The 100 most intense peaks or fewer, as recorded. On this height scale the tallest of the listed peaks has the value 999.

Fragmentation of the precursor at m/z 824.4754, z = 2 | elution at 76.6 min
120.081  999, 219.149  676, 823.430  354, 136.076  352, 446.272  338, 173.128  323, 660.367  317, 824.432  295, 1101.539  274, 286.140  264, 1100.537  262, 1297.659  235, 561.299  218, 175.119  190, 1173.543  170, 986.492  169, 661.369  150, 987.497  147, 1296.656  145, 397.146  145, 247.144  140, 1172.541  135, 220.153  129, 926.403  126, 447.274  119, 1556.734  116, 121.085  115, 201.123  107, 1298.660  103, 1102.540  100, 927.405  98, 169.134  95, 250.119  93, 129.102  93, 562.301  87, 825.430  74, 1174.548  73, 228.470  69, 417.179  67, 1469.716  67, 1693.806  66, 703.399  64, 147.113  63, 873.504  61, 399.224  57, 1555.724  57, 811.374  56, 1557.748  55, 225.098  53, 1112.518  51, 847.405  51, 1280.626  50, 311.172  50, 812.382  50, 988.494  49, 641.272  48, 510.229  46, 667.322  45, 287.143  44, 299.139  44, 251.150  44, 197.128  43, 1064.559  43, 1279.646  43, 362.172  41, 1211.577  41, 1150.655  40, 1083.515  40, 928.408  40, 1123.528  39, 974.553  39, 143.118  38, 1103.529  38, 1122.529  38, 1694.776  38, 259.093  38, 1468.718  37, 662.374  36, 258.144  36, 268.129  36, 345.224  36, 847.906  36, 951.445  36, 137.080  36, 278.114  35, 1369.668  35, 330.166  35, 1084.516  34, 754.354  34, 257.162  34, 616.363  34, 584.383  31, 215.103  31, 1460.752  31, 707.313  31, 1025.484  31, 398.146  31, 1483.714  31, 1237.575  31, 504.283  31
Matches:
1. (ac)-ATALVSAHSLAPLNLK [90%]
Molecular formula: C74H126N20O22
Calculated mass: 1646.9356 Da
From protein: Zinc finger and SCAN domain-containing protein 26 (ZSCAN26, Q16670)
Position in protein: 2-17
Stretches of unproven order: A1-T2, S6-A11, P12-L15
What each peak is: [(129.10, "y_1-H2O"), (147.11, "y_1"), (215.10, "b_2"), (258.14, "a_3"), (268.13, "b_3-H2O"), (286.14, "b_3"), (287.14, "b_3 iso1"), (399.22, "b_4"), (584.38, "y_5"), (616.36, "y_12-H2O^2"), (1150.66, "y_11")]
Further peaks fit a co-eluting peptide: FVDGLMIHSGDPVNYYVDTAVR (3+), giving y_1 175.12, b_2 247.14, y_3 345.22, b_3 362.17, y_4 446.27, y_5 561.30, y_6 660.37, y_7 823.43, y_8 986.49, y_9 1100.54, b_11 1172.54, y_11 1296.66

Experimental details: The origin of the sample is Homo sapiens. Pull-down of endogenously NeonGreen-tagged DNA polymerase theta (Polθ) from nuclear extracts of HEK-293T knock-in cells to identify its binding partners, compared with the same beads incubated in extracts of untagged parental HEK cells. The study addresses how Polθ repairs DNA double-strand breaks in mitosis and interacts with homologous recombination proteins; three independent experiments were analysed. Recorded for this sample: strain: HEK-293T; material: nuclear extract; extract: mNeonGreen-Trap immunoprecipitation. Peptides were generated by digestion with trypsin. Which instrument and fragmentation? Orbitrap Exploris 480 and HCD.